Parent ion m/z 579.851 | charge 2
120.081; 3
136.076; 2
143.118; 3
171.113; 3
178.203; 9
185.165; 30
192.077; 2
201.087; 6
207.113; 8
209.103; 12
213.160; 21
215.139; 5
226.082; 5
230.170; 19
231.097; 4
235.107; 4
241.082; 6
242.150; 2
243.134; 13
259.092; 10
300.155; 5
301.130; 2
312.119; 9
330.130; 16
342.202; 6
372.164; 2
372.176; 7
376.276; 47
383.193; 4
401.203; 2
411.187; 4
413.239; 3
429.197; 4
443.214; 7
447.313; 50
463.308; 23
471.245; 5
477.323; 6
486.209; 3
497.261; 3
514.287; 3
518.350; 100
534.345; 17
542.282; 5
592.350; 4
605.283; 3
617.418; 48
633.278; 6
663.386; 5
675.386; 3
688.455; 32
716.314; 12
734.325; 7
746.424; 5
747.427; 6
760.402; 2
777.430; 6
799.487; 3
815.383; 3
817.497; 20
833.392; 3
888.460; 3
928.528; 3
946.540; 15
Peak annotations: 376.28 y1, 447.31 y2, 518.35 y3, 617.42 y4, 688.46 y5, 817.50 y6, 946.54 y7, 213.16 b2, 342.20 b3, 471.25 b4, 542.28 b5, 799.49 y6-H2O, 928.53 y7-H2O, 185.17 a2, 514.29 a5, 143.12 internal-AV-CO, 171.11 internal-AV, 201.09 internal-EA, 215.14 internal-LE-CO, 231.10 internal-EE-CO, 241.08 internal-EE-H2O, 242.15 internal-AVA, 243.13 internal-LE, 259.09 internal-EE, 300.16 internal-EAV, 312.12 internal-EEA-H2O, 330.13 internal-EEA, 372.18 internal-LEE, 429.20 internal-EEAV, 443.21 internal-LEEA, 230.17 whole tag
Peptide: VLEEAVAAK(+229.16)
Estimated confidence: firm
Not ruled out: none close
Elemental formula: C49[13C]4H92N11[15N]O16
Calculated mass: 1157.6859 Da
Share of listed intensity explained: 73%
Backbone bonds with an ion: 7 of 8
Protein: Translation initiation factor eIF2B subunit alpha (Eif2b1, Q99LC8)
Observed mass: 1157.687 Da
Residues the ladder does not order: V1-L2

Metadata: Sample: Mus musculus. The sample: run type: fraction series; material: liver; genotype: Hlcs floxed; time: 24 h fasted; tmt mix: eGFP-injected control and iCre-injected Hlcs liver knockout; fraction: 21. Protease: trypsin. Instrument: Orbitrap Fusion Lumos (fragmentation by HCD).